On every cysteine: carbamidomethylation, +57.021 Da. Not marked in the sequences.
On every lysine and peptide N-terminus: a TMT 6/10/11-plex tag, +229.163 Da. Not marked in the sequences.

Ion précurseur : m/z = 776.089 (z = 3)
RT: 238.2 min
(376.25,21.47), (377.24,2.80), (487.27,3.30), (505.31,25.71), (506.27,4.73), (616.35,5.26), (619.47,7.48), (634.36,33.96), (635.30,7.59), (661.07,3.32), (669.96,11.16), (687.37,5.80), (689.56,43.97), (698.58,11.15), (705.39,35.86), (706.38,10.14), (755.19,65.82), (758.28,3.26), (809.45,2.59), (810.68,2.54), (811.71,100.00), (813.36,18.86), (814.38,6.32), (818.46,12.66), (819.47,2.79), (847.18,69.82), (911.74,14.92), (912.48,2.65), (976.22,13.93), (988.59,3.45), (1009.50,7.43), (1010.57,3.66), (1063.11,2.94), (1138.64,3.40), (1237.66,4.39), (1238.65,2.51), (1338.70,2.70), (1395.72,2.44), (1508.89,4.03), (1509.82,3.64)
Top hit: DTYGFPVDLTGLIAEEK (confident, 99%)
Calculated monoisotopic mass: 2325.2510 Da | Explained intensity: 97% | Backbone bonds with an ion: 10 of 16 | Source protein: Alanine--tRNA ligase, cytoplasmic (Aars1, P50475) | Residues: 416-432 | Species: Rattus norvegicus | Measured neutral mass: 2325.245 Da | Specificity: one end was not made by the enzyme | Order not shown by the fragments: D1-F5, P6-V7, D8-L9
Ion assignments: y1+ at 376.25, y2+ at 505.31, y3+ at 634.36, y4+ at 705.39, y5+ at 818.46, y7+ at 988.59, b5+ at 813.36, b7+ at 1009.50, b9+ at 1237.66, b9++ at 619.47, b10+ at 1338.70, b10++ at 669.96, b11+ at 1395.72, b11++ at 698.58, b12+ at 1508.89, b12++ at 755.19, b13++ at 811.71, b14++ at 847.18, b15++ at 911.74, b16++ at 976.22, y2-H2O+ at 487.27, y3-H2O+ at 616.35, y4-H2O+ at 687.37, b10-H2O++ at 661.07, b11-H2O++ at 689.56, y1+ M+1 at 377.24, y2+ M+1 at 506.27, y3+ M+1 at 635.30, y4+ M+1 at 706.38, b5+ M+1 at 814.38, y5+ M+1 at 819.47, b7+ M+1 at 1010.57, b9+ M+1 at 1238.65, b12+ M+1 at 1509.82

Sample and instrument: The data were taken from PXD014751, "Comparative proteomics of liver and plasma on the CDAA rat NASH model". The sample was prepared from Rattus norvegicus. enzyme=trypsin. Run on Orbitrap Fusion Lumos, fragmented with CID. Fragments were measured at unit resolution, so match them within 0.5 m/z.